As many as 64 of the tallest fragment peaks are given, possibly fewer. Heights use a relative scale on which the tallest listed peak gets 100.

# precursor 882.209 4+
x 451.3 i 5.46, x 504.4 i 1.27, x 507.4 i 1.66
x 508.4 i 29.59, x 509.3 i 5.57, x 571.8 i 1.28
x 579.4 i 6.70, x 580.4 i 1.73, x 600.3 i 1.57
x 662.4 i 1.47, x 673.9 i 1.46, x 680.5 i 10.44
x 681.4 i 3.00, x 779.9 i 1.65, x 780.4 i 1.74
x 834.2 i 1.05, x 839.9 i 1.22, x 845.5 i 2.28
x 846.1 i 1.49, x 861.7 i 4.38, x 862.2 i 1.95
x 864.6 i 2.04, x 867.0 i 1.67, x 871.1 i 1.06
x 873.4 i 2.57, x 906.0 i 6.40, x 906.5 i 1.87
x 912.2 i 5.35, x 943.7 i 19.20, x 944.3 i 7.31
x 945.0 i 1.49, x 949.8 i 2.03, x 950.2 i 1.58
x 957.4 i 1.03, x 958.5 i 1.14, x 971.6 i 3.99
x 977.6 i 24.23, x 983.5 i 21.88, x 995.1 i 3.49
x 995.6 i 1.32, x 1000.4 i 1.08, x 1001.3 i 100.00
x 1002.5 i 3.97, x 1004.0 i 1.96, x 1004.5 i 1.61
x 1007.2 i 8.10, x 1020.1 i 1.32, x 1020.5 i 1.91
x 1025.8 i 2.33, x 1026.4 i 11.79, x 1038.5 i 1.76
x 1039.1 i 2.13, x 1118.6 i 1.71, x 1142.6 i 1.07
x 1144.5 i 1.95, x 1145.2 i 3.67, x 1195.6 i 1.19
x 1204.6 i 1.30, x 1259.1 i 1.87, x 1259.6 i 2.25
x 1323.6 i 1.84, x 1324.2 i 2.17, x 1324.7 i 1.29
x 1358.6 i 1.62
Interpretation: (tmtpro)-AQPLEDLAGFTELSETSGHTQESLTAGK(tmtpro) (prob. 0.90)
PTMs: a TMTpro tag on the N-terminus and a TMTpro tag on K28 | Molecular formula: C140[13C]14H247N35[15N]4O54 | Calculated monoisotopic mass: 3524.8132 Da | Share of listed intensity explained: 19% | Backbone bonds with an ion: 4 of 27 | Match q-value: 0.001 | From protein: Proliferation marker protein Ki-67 (MKI67, P46013) | Taxon: Homo sapiens | Residues the ladder does not order: A1-L24
Peak assignments: 451.3 y1, 508.4 y2, 579.4 y3, 680.5 y4, 995.1 b16-18(2+), 509.3 y2 13C, 580.4 y3 13C, 681.4 y4 13C

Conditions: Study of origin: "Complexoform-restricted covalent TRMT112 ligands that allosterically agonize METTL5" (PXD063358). Species sampled: Homo sapiens. Ramos cells treated with competitors (50 µM, 3 h) then alkyne probes (10 µM, 1 h); lysate click-conjugated to biotin-azide, streptavidin-enriched, on-bead trypsin digest, TMT labelled, fractionated; C18 nanoLC, Orbitrap MS3-based TMT quantification. Recorded for this sample: strain: Ramos; material: cells; extract: streptavidin enrichment of probe-labelled proteins (protein-directed ABPP); method: TMT multiplex, MS3, Orbitrap; multiplexed conditions: DMSO or competitors FWG-1A, FWG-1B, FWG-2A, FWG-2B (50 µM, 3 h) followed by alkyne probes FWG-3A, FWG-3B, FWG-4A, FWG-4B (10 µM, 1 h); fraction: 06. Digestion of the proteins employed trypsin. Precursor fragmentation: CID. The fragment scans are low resolution (about ±0.5 m/z).